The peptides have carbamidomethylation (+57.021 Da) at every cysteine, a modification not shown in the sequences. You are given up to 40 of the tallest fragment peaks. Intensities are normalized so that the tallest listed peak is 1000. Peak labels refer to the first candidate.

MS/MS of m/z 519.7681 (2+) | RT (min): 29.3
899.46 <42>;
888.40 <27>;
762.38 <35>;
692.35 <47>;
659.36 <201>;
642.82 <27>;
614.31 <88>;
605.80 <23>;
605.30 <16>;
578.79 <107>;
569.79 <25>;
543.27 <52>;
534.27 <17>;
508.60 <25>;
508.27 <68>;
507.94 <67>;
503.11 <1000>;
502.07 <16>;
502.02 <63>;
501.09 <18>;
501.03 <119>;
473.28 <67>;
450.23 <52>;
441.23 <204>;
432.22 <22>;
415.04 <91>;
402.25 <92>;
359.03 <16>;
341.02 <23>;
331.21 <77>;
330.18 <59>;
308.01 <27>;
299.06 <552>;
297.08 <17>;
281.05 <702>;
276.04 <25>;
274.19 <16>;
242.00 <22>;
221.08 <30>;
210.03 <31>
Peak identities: {"y6": 762.38}
Candidate sequences:
  LYDMIVER | weak

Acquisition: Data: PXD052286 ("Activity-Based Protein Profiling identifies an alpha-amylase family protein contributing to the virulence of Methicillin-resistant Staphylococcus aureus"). The biological source of the sample is Staphylococcus aureus. Live cells labelled with biotinylated probes (2 µM) or DMSO, lysed in RIPA, streptavidin enrichment, on-bead trypsin digestion, C18 cleanup; nanoLC C18 60 min gradient, Orbitrap Exploris 480 DDA Top20; Proteome Discoverer 2.5. Proteins were proteolysed with trypsin. Acquired with CID fragmentation.